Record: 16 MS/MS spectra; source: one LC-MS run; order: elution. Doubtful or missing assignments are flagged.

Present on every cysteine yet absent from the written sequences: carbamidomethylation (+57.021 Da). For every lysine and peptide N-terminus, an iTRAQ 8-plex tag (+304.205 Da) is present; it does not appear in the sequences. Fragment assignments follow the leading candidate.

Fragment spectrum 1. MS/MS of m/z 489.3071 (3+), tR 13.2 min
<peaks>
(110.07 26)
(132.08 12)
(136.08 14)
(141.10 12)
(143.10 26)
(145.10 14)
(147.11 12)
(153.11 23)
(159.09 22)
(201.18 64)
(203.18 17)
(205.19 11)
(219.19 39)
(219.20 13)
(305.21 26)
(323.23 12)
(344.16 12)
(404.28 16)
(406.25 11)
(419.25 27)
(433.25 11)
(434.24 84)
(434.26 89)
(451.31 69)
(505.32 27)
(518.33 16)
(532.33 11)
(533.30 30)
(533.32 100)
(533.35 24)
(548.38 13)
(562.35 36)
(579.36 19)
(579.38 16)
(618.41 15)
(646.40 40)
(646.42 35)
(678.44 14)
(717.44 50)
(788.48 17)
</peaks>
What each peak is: 451.31: y(1), 579.38: y(2), 678.44: y(3), 434.26: b(1), 533.32: b(2), 646.40: b(3), 717.44: b(4), 788.48: b(5), 562.35: y(2)-NH3, 406.25: a(1), 505.32: a(2), 618.41: a(3), 305.21: tag ion
Proposed sequence: EVIAAVQK
Match confidence: 0.99

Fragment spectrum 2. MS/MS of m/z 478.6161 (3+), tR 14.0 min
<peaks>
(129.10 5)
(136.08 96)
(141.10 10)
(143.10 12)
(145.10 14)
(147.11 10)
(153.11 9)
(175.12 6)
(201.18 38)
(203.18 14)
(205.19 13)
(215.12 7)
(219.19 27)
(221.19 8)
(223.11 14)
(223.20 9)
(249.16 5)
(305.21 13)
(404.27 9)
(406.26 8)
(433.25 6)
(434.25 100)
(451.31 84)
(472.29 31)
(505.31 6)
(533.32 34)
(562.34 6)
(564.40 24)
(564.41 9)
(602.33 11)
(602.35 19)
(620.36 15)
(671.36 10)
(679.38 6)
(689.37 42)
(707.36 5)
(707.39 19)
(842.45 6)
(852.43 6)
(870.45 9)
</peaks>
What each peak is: 175.12: y(1), 472.29: y(4), 406.26: b(1), 505.31: b(2), 305.21: tag ion
Proposed sequence: TVTRSLPSIR
Match confidence: 0.75
Other possibilities: VSELAVSIRR (confidence 0.05)
Different peptides fit this precursor.

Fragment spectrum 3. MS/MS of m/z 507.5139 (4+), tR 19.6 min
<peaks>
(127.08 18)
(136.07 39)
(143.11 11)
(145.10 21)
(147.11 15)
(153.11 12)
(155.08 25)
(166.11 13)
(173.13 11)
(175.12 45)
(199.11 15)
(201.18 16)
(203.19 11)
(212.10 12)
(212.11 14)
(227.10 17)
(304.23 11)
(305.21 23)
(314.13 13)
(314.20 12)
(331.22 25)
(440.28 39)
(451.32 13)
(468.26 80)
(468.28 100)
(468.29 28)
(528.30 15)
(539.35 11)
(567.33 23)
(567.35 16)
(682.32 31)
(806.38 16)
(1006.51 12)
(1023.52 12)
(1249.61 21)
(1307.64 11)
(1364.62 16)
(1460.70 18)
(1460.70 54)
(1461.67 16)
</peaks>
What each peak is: 175.12: y(1), 331.22: y(2), 166.11: y(2)(2+), 1023.52: y(8), 1249.61: y(10), 682.32: y(12)(2+), 1460.70: y(13), 468.28: b(1), 567.35: b(2), 314.20: y(2)-NH3, 528.30: y(4)-NH3, 806.38: y(6)-NH3, 1006.51: y(8)-NH3, 440.28: a(1), 539.35: a(2), 127.08: internal-PG-CO, 155.08: internal-PG, 199.11: internal-PE-CO, 212.10: internal-PGG, 227.10: internal-PE, 314.13: internal-PES, 136.07: imm. Y, 305.21: tag ion
Proposed sequence: YVPGGPESIYDVDRR
Match confidence: 0.99

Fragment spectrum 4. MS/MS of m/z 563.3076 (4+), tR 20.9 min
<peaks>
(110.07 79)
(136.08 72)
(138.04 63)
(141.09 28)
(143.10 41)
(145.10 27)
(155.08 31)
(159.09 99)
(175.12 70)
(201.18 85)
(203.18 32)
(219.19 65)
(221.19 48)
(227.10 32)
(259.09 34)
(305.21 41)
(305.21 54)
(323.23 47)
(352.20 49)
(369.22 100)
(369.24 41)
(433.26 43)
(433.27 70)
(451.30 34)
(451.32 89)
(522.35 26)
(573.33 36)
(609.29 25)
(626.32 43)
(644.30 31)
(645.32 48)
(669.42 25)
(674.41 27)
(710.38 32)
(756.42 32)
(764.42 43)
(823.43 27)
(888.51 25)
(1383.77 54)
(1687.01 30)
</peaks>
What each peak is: 175.12: y(1), 369.22: y(3), 626.32: y(5), 433.27: b(1), 674.41: b(4), 1383.77: b(10), 756.42: b(11)(2+), 352.20: y(3)-NH3, 609.29: y(5)-NH3, 305.21: tag ion
Proposed sequence: QLGAVERPLDQLQEPPR
Match confidence: 0.45
Other possibilities: QLGAVERPIDQLQEPPR (confidence 0.45)
Leucine and isoleucine cannot be told apart here.

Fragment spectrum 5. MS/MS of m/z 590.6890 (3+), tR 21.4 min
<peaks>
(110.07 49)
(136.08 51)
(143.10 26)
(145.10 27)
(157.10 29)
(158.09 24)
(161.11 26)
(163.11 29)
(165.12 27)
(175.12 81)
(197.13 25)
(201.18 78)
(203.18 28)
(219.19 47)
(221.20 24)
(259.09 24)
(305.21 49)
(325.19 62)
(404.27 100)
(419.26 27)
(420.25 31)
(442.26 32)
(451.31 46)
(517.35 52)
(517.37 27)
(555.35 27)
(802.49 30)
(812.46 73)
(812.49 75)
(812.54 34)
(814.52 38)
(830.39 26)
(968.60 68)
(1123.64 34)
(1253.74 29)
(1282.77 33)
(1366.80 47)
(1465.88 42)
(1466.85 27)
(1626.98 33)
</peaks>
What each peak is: 175.12: y(1), 812.49: y(7), 968.60: y(8), 1253.74: y(11), 1366.80: y(12), 404.27: b(1), 517.37: b(2), 802.49: b(5), 1282.77: b(9), 158.09: y(1)-NH3, 325.19: internal-PVQ, 442.26: internal-VQIT, 305.21: tag ion
Proposed sequence: VILGDRPVQITVR
Match confidence: 0.99

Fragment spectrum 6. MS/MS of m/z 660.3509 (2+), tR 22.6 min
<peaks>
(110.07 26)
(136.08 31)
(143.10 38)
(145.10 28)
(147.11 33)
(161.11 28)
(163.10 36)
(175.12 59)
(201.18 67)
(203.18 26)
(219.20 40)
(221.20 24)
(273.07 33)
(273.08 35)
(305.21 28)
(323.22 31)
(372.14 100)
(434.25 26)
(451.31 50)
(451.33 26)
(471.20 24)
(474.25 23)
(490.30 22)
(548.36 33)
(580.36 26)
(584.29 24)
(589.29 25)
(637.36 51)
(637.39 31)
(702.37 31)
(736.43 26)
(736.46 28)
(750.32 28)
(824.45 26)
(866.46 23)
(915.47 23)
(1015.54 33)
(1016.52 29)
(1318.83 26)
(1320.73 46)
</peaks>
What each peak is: 175.12: y(1), 490.30: y(4), 434.25: b(1), 305.21: tag ion
Proposed sequence: EGIPEALMR
Match confidence: 0.90

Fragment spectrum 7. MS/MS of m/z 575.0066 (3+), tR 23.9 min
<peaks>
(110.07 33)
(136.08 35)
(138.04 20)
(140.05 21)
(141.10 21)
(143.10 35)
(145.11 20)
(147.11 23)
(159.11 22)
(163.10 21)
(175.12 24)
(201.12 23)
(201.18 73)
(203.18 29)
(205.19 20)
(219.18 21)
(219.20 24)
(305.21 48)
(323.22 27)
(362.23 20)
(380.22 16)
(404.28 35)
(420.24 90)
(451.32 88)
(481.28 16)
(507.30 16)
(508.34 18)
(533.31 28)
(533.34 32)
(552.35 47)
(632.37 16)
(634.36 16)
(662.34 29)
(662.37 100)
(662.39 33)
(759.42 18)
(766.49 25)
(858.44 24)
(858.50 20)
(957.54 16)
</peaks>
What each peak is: 451.32: y(1), 552.35: y(2), 766.49: y(4), 420.24: b(1), 533.34: b(2), 662.37: b(3), 759.42: b(4), 858.50: b(5), 957.54: b(6), 634.36: a(3), 305.21: tag ion
Proposed sequence: DIEPVVTLTK
Match confidence: 0.99

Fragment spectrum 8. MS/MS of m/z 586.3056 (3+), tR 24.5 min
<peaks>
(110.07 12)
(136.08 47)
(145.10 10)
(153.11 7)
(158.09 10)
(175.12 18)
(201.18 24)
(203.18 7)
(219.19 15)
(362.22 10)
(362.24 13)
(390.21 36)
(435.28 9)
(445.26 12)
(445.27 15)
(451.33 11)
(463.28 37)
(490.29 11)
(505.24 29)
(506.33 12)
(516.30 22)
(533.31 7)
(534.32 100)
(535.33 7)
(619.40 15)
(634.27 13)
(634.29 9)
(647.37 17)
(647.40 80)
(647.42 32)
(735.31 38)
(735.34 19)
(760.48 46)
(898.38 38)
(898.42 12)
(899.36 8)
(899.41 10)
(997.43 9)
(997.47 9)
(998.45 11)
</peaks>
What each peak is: 175.12: y(1), 390.21: y(3), 505.24: y(4), 634.29: y(5), 735.34: y(6), 898.38: y(7), 997.47: y(8), 362.24: b(1), 463.28: b(2), 534.32: b(3), 647.40: b(4), 760.48: b(5), 158.09: y(1)-NH3, 445.27: b(2)-H2O, 516.30: b(3)-H2O, 435.28: a(2), 506.33: a(3), 619.40: a(4), 136.08: imm. Y, 535.33: b(3) iso1
Proposed sequence: GTAILVYTEDQSR
Match confidence: 0.99

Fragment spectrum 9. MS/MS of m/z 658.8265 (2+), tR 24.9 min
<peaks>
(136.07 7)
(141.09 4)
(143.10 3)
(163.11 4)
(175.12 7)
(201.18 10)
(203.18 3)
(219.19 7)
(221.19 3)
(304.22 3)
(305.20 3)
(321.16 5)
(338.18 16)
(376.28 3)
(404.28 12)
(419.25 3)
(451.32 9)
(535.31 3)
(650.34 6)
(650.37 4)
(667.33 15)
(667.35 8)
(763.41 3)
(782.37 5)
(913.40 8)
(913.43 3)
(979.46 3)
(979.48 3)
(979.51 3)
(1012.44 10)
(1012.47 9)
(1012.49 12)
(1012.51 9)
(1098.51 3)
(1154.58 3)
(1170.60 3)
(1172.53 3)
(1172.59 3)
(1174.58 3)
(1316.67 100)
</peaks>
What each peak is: 175.12: y(1), 338.18: y(2), 667.33: y(5), 782.37: y(6), 913.40: y(7), 404.28: b(1), 535.31: b(2), 650.34: b(3), 763.41: b(4), 979.51: b(6), 321.16: y(2)-NH3, 376.28: a(1), 1316.67: p, 136.07: imm. Y
Proposed sequence: VMDLSEYR
Match confidence: 0.99

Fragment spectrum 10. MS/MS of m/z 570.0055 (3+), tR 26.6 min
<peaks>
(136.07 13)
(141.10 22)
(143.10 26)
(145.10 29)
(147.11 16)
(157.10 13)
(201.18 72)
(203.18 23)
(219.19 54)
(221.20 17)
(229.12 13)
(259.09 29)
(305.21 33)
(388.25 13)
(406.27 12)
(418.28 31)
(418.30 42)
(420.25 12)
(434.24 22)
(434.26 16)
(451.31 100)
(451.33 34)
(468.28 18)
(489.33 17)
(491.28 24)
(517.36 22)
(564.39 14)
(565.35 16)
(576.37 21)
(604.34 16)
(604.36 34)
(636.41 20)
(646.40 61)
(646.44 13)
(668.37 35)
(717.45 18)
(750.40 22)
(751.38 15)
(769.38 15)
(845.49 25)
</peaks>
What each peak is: 451.31: y(1), 564.39: y(2), 418.30: b(1), 517.36: b(2), 646.40: b(3), 305.21: tag ion
Proposed sequence: IVELQGEALK
Match confidence: 0.99

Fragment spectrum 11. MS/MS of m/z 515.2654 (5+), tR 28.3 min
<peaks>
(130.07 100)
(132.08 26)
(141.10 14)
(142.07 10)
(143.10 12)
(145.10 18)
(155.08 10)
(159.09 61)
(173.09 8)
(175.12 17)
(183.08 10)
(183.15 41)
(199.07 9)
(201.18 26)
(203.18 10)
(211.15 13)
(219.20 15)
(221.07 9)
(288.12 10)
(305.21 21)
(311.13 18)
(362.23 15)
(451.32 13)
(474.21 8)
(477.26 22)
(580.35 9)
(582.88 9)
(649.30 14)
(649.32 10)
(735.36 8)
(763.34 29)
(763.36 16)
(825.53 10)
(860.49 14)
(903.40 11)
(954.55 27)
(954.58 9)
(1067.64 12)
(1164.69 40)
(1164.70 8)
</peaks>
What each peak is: 175.12: y(1), 825.53: y(4), 954.58: y(5), 1067.64: y(6), 1164.70: y(7), 582.88: y(7)(2+), 362.23: b(1), 477.26: b(2), 649.30: b(4), 763.34: b(5), 735.36: a(5), 288.12: internal-TAD, 159.09: imm. W, 305.21: tag ion
Proposed sequence: GDGDNWTADTAPIEAFKR
Match confidence: 0.99

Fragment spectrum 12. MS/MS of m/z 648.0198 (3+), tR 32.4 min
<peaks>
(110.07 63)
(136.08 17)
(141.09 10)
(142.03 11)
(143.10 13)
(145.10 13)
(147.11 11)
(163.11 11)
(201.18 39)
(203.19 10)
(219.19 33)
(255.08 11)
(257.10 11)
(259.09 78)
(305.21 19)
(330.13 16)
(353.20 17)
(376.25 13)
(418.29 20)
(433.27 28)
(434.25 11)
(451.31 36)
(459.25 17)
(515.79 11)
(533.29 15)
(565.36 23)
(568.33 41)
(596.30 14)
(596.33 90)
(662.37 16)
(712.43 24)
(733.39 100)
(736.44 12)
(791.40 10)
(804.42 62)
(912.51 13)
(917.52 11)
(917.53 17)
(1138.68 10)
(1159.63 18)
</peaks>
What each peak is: 451.31: y(1), 565.36: y(3), 712.43: y(4), 912.51: y(6), 1138.68: y(8), 376.25: b(1), 433.27: b(2), 596.33: b(3), 733.39: b(4), 804.42: b(5), 917.52: b(6), 459.25: b(6)(2+), 515.79: b(7)(2+), 1159.63: b(8), 568.33: a(3), 110.07: imm. H, 136.08: imm. Y, 305.21: tag ion
Proposed sequence: AGYHALIEAFGGK
Match confidence: 0.99

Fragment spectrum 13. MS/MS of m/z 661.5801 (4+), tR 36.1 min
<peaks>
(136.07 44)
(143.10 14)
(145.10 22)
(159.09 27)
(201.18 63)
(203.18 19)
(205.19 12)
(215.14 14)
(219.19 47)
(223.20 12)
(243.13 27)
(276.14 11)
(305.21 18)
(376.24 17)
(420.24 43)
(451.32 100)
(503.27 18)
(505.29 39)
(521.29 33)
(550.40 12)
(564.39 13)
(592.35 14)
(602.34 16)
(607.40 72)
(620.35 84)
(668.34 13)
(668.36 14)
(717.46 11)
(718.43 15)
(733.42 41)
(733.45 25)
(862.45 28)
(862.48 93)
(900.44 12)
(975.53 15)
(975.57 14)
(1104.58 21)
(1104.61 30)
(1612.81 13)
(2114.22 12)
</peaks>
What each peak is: 607.40: y(2), 1612.81: y(11), 376.24: b(1), 505.29: b(2), 668.36: b(3), 900.44: b(5)-H2O, 136.07: imm. Y, 305.21: tag ion
Proposed sequence: AEYYSITDEEALEAFKR
Match confidence: 0.90

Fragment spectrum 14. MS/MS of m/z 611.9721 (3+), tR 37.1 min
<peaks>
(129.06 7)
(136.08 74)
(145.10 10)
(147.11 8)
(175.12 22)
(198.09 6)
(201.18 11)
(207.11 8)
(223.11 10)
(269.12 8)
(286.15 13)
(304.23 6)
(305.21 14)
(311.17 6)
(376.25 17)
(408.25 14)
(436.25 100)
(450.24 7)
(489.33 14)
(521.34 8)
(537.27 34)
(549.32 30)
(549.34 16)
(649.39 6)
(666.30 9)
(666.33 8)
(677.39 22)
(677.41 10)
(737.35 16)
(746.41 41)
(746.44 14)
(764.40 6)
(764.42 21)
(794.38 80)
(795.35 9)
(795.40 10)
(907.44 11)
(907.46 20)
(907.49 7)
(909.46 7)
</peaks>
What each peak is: 175.12: y(1), 450.24: y(3), 537.27: y(4), 666.33: y(5), 737.35: y(6), 794.38: y(7), 907.46: y(8), 436.25: b(1), 549.34: b(2), 677.39: b(3), 764.42: b(4), 286.15: y(2)-NH3, 746.41: b(4)-H2O, 909.46: b(5)-H2O, 408.25: a(1), 521.34: a(2), 649.39: a(3), 129.06: internal-GA, 136.08: imm. Y, 305.21: tag ion
Proposed sequence: MLQSYLGAESFQR
Match confidence: 0.99

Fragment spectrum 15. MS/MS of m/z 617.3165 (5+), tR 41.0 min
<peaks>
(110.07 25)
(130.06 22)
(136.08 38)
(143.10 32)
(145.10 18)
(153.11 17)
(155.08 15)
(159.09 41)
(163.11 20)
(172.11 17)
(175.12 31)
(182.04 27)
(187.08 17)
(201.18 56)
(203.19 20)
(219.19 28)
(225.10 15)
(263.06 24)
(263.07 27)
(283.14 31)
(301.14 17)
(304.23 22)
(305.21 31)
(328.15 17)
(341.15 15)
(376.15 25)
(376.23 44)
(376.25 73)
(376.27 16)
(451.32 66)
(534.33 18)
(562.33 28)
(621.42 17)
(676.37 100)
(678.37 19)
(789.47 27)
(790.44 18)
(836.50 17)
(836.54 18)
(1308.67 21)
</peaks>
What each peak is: 451.32: y(1), 621.42: y(3), 836.50: y(5), 376.25: b(1), 562.33: b(2), 676.37: b(3), 789.47: b(4), 534.33: a(2), 283.14: internal-PGQ, 376.15: internal-IDM[+15.9949], 110.07: imm. H, 136.08: imm. Y, 305.21: tag ion
Proposed sequence: AWNIIDM[+15.9949]IPGQATGAYSHSQGIK
Match confidence: 0.85

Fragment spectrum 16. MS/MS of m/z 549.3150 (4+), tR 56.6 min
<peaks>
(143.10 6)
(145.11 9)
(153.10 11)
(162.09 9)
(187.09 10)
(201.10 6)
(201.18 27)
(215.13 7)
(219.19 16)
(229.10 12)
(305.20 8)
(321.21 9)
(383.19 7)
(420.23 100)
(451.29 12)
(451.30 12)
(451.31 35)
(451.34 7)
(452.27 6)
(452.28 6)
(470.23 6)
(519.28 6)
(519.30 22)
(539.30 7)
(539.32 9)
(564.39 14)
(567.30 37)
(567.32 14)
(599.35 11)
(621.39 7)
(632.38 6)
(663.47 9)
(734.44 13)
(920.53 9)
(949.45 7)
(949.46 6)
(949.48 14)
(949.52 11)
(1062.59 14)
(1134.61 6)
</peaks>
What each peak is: 451.31: y(1), 564.39: y(2), 663.47: y(3), 420.23: b(1), 567.30: b(2), 949.48: b(6), 1062.59: b(7), 539.32: a(2), 201.10: internal-PM-CO, 229.10: internal-PM, 383.19: internal-PLGD, 470.23: internal-PMLQ, 305.20: tag ion
Proposed sequence: DFPLGDLPMLQVLK
Match confidence: 0.99

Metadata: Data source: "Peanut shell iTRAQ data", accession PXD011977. Sample origin: Arachis hypogaea. Sample details: run type: fraction series; material: shell; extract: high-pH reversed-phase peptide fraction; itraq channels: mixed treatment conditions. For digestion, trypsin was used. Instrument of acquisition: TripleTOF 5600.